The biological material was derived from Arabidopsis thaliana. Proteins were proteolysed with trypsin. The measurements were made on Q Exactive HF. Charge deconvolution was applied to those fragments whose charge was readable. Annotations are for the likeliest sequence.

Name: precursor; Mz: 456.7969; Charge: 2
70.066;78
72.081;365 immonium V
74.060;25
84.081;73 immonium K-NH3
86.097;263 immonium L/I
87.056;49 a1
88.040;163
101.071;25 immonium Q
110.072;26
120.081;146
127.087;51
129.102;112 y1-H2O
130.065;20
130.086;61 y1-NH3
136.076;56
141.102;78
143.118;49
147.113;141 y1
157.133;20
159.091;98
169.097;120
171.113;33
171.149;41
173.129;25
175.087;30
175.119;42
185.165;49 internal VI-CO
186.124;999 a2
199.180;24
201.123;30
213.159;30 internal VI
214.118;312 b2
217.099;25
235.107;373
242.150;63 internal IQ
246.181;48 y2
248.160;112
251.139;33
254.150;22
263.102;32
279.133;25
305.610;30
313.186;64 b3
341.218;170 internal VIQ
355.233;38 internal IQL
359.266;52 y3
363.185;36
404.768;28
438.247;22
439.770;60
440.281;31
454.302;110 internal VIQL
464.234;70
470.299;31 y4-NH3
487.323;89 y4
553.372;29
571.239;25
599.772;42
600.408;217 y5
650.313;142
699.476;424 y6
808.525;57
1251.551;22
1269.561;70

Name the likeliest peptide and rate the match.
NVVIQLVK
Confidence in the match: 99%
Other possibilities: -

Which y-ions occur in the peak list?
y1, y2, y3, y4, y5 and y6.

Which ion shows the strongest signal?
It is a2 at m/z 186.124: the first 2 residues (NV), charge 1+, minus CO.